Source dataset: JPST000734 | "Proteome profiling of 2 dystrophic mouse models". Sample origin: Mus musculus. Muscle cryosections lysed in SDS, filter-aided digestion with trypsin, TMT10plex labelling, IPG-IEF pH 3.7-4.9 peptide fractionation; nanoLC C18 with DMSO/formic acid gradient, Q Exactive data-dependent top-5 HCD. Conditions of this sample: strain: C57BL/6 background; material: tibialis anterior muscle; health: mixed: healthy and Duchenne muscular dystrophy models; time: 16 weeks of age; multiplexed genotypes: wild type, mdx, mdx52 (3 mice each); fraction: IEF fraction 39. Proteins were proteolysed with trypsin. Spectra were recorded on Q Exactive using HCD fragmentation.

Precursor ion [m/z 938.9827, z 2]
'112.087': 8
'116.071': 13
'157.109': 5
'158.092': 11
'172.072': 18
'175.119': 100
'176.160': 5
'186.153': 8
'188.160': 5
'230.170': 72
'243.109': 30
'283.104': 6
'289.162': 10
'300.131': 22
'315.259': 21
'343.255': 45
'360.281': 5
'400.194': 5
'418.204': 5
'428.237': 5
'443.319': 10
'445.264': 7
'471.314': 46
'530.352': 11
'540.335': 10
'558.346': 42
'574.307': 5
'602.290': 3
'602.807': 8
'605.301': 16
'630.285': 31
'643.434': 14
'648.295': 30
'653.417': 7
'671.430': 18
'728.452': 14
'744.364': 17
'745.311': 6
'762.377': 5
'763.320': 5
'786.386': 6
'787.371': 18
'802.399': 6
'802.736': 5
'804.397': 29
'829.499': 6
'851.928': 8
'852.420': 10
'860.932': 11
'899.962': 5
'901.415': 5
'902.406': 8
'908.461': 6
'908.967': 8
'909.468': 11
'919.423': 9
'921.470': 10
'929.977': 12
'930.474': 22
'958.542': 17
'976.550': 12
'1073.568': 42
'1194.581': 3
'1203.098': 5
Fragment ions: y1 +R at 175.119 | y3 +NR at 445.264 | y4 +E at 574.307 | y6 +TE at 804.397 | y7 +N(deam) at 919.423 | b1 +(tmt)-L at 343.255 | b2 +Q at 471.314 | b3 +S at 558.346 | b4 +I at 671.430 | b5 +G at 728.452 | b6 +T at 829.499 | b7 +E at 958.542 | b8 +N(deam) at 1073.568 | b13(2+) at 851.928 | y1-18 at 157.109 | y1-17 at 158.092 | y3-17 at 428.237 | y6-18 at 786.386 | y6-17 at 787.371 | y7-18 at 901.415 | y7-17 at 902.406 | b3-18 at 540.335 | b4-18 at 653.417 | a1 at 315.259 | a2 at 443.319 | a3 at 530.352 | a4 at 643.434 | parent-18(2+) at 929.977 | parent-17(2+) at 930.474 | int(ENR) at 400.194 | immonium R-17 at 112.087 | intact tag at 230.170
Proposed peptide: (tmt)-LQSIGTEN(deam)TEENRR [confident, 99%]
Elemental formula: C73[13C]4H130N23[15N]O30 | Calculated monoisotopic mass: 1875.9489 Da | Mass error: +1.0 ppm | Backbone bonds with an ion: 11 of 13 | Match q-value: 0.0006 | Neutral mass: 1875.951 Da